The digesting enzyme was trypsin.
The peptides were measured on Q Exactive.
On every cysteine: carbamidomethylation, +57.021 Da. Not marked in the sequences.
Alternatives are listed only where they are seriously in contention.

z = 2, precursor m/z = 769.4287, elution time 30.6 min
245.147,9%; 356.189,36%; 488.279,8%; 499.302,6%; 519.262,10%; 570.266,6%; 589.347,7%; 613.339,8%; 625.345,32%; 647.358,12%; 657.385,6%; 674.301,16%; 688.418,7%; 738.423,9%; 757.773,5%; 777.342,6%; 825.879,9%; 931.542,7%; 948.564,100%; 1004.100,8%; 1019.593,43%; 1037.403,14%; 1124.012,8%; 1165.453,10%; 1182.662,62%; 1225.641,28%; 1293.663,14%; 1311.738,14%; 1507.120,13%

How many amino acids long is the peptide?
13 residues long.

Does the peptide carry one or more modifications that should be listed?
No modification to report.

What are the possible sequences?
NLQYAPLLHQVNK - high, 99%

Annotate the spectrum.
948.564 y(8) | 1182.662 y(10) | 1019.593 y(9) | 356.189 b(3) | 625.345 y(5) | 647.358 y(11)-17(2+) | 519.262 b(4) | 738.423 y(6) | 488.279 y(4) | 931.542 y(8)-17 | 589.347 int. PLLHQ

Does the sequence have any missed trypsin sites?
Zero.

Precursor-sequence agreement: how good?
Using the theoretical m/z of 769.4279, one obtains an error of +1.0 ppm.